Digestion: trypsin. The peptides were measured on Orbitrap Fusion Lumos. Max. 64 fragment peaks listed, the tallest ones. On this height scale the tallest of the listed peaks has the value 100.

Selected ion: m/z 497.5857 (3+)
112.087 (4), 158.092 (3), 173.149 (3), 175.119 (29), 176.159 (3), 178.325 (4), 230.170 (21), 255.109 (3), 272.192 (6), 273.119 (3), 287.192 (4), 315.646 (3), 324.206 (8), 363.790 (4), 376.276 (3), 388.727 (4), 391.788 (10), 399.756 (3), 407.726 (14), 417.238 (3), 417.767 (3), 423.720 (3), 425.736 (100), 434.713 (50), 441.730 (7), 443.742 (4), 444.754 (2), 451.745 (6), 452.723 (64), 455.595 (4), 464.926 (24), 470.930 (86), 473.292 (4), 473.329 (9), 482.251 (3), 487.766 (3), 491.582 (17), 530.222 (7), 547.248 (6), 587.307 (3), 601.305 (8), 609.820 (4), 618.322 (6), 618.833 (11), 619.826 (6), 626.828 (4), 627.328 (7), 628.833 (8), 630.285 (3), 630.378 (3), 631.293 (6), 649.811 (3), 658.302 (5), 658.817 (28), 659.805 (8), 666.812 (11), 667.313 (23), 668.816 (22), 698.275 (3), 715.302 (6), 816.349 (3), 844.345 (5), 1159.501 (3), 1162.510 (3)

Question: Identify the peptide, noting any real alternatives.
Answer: [TMT6plex]-GY[Phospho]QGEK[TMT6plex]DR
Reliability: 99%
Not ruled out: nothing close

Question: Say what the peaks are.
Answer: 112.087 (immonium R-17) | 158.092 (y(1)-17) | 175.119 (y(1)) | 230.170 (cleaved tag) | 273.119 (y(2)-17) | 287.192 (b(1)) | 324.206 (y(3)^2) | 388.727 (y(4)^2) | 417.238 (y(5)^2) | 464.926 (precursor-98^3) | 491.582 (precursor-18^3) | 530.222 (b(2)) | 601.305 (b(6)^2) | 630.285 (a(3)) | 630.378 (y(3)-17) | 649.811 (b(7)-18^2) | 658.817 (b(7)^2) | 698.275 (b(4)-17) | 715.302 (b(4)) | 816.349 (a(5)) | 844.345 (b(5))

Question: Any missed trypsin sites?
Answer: Missed cleavages: 1; C-terminal to K6.

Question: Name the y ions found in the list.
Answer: y1, y3, y4 and y5.

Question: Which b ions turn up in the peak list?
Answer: b1, b2, b4, b5, b6 and b7.

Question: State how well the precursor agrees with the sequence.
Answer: Expected m/z 497.5850; deviation +1.4 ppm.